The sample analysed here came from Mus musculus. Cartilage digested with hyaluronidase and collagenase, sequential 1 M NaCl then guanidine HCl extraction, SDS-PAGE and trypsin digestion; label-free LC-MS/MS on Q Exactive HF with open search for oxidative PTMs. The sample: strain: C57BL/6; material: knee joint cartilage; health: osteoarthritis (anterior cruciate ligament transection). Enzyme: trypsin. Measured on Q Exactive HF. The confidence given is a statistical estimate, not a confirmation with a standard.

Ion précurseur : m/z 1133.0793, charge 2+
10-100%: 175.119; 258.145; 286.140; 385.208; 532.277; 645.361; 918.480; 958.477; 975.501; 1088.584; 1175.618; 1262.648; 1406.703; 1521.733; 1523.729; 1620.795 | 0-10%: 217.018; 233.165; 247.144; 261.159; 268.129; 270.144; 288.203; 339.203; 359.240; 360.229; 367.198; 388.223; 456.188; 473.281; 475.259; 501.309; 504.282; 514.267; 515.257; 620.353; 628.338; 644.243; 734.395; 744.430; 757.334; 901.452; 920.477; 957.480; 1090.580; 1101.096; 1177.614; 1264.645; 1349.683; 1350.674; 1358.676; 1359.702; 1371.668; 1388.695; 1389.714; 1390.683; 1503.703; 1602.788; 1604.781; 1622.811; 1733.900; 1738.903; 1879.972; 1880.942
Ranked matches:
1. [Carbamidomethyl]-DIVFLVDGSSSLGPSNFNAIR, probability 55%
2. D[Carbamidomethyl]IVFLVDGSSSLGPSNFNAIR, probability 10%
Positional isomers that this scan does not fully resolve.
Measured neutral mass: 2264.144 Da
Identified fragments (top candidate): y1 at 175.119; y2 at 288.203; y3 at 359.240; y4 at 473.281; y5 at 620.353; y6 at 734.395; y8 at 918.480; y9 at 975.501; y10 at 1088.584; y11 at 1175.618; y12 at 1262.648; y13 at 1349.683; y14 at 1406.703; y15 at 1521.733; y16 at 1620.795; y18 at 1880.942; b2 at 286.140; b3 at 385.208; b4 at 532.277; b5 at 645.361; b6 at 744.430; y8-NH3 at 901.452; y9-NH3 at 958.477; y14-H2O at 1388.695; y16-H2O at 1602.788; b2-H2O at 268.129; b3-H2O at 367.198; b4-H2O at 514.267; a2 at 258.145; a4 at 504.282; FL-CO internal at 233.165; VF internal at 247.144; FL internal at 261.159; IVF internal at 360.229; FLVD internal at 475.259